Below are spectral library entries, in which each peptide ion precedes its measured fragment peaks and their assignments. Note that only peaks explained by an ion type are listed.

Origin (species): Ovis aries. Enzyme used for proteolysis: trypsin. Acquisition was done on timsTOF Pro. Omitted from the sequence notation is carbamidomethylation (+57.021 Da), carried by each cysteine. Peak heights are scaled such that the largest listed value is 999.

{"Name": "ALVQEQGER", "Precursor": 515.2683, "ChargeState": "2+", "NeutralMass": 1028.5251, "peak_list": {"304.160": [34, "y2+"], "361.183": [192, "y3+"], "364.672": [262, "y6-H2O++"], "373.682": [24, "y6++"], "414.696": [64, "y7-NH3++"], "423.213": [142, "y7++"], "472.206": [67, "y4-NH3+"], "489.245": [454, "y4+"], "541.295": [48, "b5+"], "600.268": [99, "y5-H2O+"], "601.256": [47, "y5-NH3+"], "618.282": [999, "y5+"], "728.334": [98, "y6-H2O+"], "729.316": [168, "y6-NH3+"], "746.345": [824, "y6+"], "845.413": [387, "y7+"]}}
Confidence: 99%

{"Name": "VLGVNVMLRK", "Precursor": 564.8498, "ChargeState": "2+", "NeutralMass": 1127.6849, "peak_list": {"213.157": [56, "b2+"], "270.180": [80, "b3+"], "286.192": [29, "y2-NH3+"], "380.730": [143, "y6++"], "416.295": [140, "y3+"], "458.781": [85, "y8++"], "466.272": [77, "b5-NH3+"], "515.322": [101, "y9++"], "515.819": [106, "y9++ isotope"], "547.340": [350, "y4+"], "646.408": [164, "y5+"], "743.429": [37, "y6-NH3+"], "760.449": [350, "y6+"], "916.539": [999, "y8+"], "1029.623": [109, "y9+"]}}
Confidence: 99%

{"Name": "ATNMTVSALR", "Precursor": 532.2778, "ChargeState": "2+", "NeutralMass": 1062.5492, "peak_list": {"269.122": [45, "b3-H2O+"], "287.133": [94, "b3+"], "437.236": [62, "y8-H2O++"], "446.273": [455, "y4+"], "496.763": [37, "y9++"], "523.271": [56, "parent-H2O++"], "545.339": [658, "y5+"], "646.388": [999, "y6+"], "759.407": [112, "y7-H2O+"], "891.477": [167, "y8+"]}}
Confidence: 90%